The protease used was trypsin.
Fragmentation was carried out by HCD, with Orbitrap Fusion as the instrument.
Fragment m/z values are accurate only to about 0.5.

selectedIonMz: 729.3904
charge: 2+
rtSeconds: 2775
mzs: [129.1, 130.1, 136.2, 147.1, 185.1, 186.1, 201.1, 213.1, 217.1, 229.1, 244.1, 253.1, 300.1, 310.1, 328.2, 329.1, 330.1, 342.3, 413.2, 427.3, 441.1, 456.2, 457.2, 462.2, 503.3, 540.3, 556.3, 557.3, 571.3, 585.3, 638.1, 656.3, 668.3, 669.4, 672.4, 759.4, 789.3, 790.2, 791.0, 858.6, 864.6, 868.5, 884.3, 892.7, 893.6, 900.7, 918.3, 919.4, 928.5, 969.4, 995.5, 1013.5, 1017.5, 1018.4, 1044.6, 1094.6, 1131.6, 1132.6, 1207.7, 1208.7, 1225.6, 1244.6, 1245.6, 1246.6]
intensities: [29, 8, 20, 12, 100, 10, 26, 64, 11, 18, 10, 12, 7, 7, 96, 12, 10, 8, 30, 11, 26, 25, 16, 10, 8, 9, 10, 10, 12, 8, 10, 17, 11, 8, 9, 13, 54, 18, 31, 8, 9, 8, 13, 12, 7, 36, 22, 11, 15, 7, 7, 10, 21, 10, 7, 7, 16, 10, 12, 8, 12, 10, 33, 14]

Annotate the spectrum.
462.2 is y4 | 789.3 is y7 +PTE | 918.3 is y8 +E | 1017.5 is y9 +V | 1245.6 is y11 +DI | 213.1 is b2 +LV | 328.2 is b3 +D | 441.1 is b4 +I | 540.3 is b5 +V | 669.4 is b6 +E | 1225.6 is b11 | 310.1 is b3-H2O | 185.1 is a2 | 300.1 is a3 | 413.2 is a4 | 790.2 is y7 M+1 | 919.4 is y8 M+1 | 1018.4 is y9 M+1 | 1246.6 is y11 M+1

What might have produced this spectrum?
LVDIVEPTEKTVD
Probability: 99%